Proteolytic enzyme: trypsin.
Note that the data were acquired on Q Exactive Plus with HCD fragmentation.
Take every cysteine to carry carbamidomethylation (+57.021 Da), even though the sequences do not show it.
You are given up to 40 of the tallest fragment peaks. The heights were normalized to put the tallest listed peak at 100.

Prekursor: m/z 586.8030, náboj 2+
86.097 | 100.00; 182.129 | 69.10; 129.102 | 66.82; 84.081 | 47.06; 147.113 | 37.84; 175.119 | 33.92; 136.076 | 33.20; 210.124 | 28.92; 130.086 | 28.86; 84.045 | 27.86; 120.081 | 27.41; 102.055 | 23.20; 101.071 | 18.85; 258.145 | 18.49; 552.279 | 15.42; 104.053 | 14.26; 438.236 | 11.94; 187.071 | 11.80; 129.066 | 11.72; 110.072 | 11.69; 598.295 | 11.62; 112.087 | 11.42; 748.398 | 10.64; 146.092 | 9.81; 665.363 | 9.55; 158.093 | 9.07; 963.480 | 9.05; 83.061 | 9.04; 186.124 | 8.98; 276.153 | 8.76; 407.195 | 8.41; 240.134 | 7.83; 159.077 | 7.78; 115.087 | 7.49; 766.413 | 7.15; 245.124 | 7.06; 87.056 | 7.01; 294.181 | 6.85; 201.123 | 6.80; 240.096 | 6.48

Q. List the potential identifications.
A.
* AVFSFLTMEK (0.98)

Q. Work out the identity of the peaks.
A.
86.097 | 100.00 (Imm-L/I); 182.129 | 69.10 (unknown); 129.102 | 66.82 (y1-H2O); 84.081 | 47.06 (Imm-K-NH3); 147.113 | 37.84 (y1); 175.119 | 33.92 (unknown); 136.076 | 33.20 (unknown); 210.124 | 28.92 (unknown); 130.086 | 28.86 (y1-NH3); 84.045 | 27.86 (Imm-E-H2O); 120.081 | 27.41 (Imm-F); 102.055 | 23.20 (Imm-E); 101.071 | 18.85 (unknown); 258.145 | 18.49 (y2-H2O); 552.279 | 15.42 (b5); 104.053 | 14.26 (Imm-M); 438.236 | 11.94 (unknown); 187.071 | 11.80 (unknown); 129.066 | 11.72 (unknown); 110.072 | 11.69 (unknown); 598.295 | 11.62 (unknown); 112.087 | 11.42 (unknown); 748.398 | 10.64 (b7-H2O); 146.092 | 9.81 (unknown); 665.363 | 9.55 (b6); 158.093 | 9.07 (unknown); 963.480 | 9.05 (unknown); 83.061 | 9.04 (unknown); 186.124 | 8.98 (unknown); 276.153 | 8.76 (y2); 407.195 | 8.41 (y3); 240.134 | 7.83 (unknown); 159.077 | 7.78 (unknown); 115.087 | 7.49 (unknown); 766.413 | 7.15 (b7); 245.124 | 7.06 (unknown); 87.056 | 7.01 (unknown); 294.181 | 6.85 (unknown); 201.123 | 6.80 (unknown); 240.096 | 6.48 (unknown)

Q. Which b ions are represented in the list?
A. b5, b6 and b7.

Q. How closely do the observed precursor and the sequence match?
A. We calculate m/z 586.8046, so the error is -2.8 ppm.

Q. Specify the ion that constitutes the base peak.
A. For m/z 86.097, the assignment is Imm-L/I: the immonium ion of leucine or isoleucine.